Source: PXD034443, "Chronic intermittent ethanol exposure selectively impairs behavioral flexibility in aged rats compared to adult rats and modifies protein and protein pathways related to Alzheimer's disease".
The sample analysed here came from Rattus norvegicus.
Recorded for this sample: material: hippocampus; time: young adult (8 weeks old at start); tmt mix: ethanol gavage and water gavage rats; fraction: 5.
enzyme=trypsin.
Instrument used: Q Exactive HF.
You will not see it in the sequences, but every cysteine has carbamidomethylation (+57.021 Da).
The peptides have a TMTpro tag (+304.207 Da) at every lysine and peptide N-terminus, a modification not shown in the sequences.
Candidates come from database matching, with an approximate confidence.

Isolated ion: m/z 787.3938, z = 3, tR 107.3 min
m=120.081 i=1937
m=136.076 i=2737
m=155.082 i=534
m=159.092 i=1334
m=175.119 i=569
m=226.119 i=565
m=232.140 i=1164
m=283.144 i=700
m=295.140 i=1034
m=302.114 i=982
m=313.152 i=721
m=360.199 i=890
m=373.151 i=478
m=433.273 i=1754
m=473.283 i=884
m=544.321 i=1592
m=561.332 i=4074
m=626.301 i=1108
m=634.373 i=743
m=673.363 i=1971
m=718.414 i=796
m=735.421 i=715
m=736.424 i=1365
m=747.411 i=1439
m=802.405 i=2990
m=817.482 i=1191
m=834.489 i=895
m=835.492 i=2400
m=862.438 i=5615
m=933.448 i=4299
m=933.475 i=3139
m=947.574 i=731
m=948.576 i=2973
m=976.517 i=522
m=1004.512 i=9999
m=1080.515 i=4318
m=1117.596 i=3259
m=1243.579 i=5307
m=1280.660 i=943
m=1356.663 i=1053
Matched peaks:
120.081	imm F
136.076	imm Y
159.092	imm W
175.119	y1+
232.140	y2+
302.114	WD internal
360.199	y3+
373.151	WDA internal
433.273	b1+
473.283	y4+
544.321	y5+
561.332	b2+
673.363	y6+
747.411	b3+
802.405	y7+
862.438	b4+
933.448	y8+
933.475	b5+
976.517	a6+
1004.512	b6+
1080.515	y9+
1117.596	b7+
1243.579	y10+
1280.660	b8+
1356.663	y11+
Match: QQWDAAIYFMEEALQGR
Probability: 99%
Not ruled out: none found
PTMs: only the fixed ones
Precursor error: +0.2 ppm
Intensity explained: 79%
Bond coverage: 16 of 16
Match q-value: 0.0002
Order taken from the database: none